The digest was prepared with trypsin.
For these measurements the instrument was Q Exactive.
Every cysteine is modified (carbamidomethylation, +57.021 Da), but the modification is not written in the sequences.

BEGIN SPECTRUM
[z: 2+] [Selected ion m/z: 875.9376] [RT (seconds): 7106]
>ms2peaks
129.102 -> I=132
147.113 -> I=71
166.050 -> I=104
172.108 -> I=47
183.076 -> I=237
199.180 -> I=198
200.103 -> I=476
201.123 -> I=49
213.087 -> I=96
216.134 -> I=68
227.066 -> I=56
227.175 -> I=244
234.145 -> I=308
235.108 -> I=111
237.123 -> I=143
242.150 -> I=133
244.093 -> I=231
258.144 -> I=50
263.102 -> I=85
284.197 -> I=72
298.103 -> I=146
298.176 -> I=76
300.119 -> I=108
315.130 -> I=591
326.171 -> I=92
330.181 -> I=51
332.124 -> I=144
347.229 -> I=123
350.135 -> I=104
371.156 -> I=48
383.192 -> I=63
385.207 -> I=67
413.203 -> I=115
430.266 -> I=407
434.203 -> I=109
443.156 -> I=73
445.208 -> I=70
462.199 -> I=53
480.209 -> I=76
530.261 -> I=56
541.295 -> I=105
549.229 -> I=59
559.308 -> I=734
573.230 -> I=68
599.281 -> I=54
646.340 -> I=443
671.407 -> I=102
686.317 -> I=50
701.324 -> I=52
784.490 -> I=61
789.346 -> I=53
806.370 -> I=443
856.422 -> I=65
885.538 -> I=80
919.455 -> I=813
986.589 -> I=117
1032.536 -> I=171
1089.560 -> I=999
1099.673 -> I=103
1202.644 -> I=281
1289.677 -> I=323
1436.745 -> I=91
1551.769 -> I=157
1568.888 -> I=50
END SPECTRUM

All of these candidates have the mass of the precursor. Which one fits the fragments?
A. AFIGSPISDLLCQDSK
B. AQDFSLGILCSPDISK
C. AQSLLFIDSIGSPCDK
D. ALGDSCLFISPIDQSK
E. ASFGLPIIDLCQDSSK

AQDFSLGILCSPDISK, listed as B.

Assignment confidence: 99%
Peak identities: 1089.560 [y10]; 919.455 [y8]; 559.308 [y5]; 315.130 [b3]; 200.103 [b2]; 806.370 [y7]; 646.340 [y6]; 1289.677 [y12]; 234.145 [y2]; 1202.644 [y11]; 227.175 [internal IL]; 183.076 [b2-NH3]; 244.093 [internal QD]; 199.180 [internal IL-CO]; 1032.536 [y9]; 1551.769 [y14]; 298.103 [b3-NH3]; 332.124 [internal DFS-H2O]; 129.102 [y1-H2O]; 347.229 [y3]; 413.203 [internal SPDI]; 235.108 [internal FS]; 434.203 [a4]; 300.119 [internal SPD]; 541.295 [y5-H2O]; 350.135 [internal DFS]; 213.087 [internal PD]; 326.171 [internal PDI]; 1436.745 [y13]; 263.102 [internal DF]; 284.197 [internal LGI]; 147.113 [y1]; 216.134 [y2-H2O]; 549.229 [b5]; 462.199 [b4]; 789.346 [y7-NH3]; 701.324 [b7-H2O]; 258.144 [internal SLG]; 201.123 [internal SL]; 172.108 [a2]